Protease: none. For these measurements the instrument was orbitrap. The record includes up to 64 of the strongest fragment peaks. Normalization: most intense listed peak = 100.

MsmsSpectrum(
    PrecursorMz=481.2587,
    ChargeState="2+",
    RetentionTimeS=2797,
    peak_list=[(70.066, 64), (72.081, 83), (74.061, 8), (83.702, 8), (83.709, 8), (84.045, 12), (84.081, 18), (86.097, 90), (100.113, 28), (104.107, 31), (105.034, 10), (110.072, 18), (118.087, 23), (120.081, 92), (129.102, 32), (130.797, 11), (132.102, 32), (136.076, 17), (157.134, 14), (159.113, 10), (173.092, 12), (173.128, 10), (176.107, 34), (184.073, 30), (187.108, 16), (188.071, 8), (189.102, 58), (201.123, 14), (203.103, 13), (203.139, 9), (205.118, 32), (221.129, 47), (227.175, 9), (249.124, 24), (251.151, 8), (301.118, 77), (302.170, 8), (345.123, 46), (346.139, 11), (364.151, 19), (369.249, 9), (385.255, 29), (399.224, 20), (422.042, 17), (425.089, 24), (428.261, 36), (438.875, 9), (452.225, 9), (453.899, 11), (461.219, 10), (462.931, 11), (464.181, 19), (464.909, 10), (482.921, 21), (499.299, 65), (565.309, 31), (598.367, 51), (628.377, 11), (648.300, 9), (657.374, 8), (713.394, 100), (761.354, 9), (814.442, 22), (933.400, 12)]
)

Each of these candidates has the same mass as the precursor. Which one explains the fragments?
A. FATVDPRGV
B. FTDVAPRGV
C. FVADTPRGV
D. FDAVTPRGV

Option B, FTDVAPRGV.

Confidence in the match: 99%
Peak identities:
- y7, 713.39
- F immonium, 120.08
- V immonium, 72.08
- y5, 499.30
- P immonium, 70.07
- y6, 598.37
- a2, 221.13
- y4, 428.26
- b2, 249.12
- y1, 118.09
- y8, 814.44
- b3, 364.15
- b3-H2O, 346.14
- T immonium, 74.06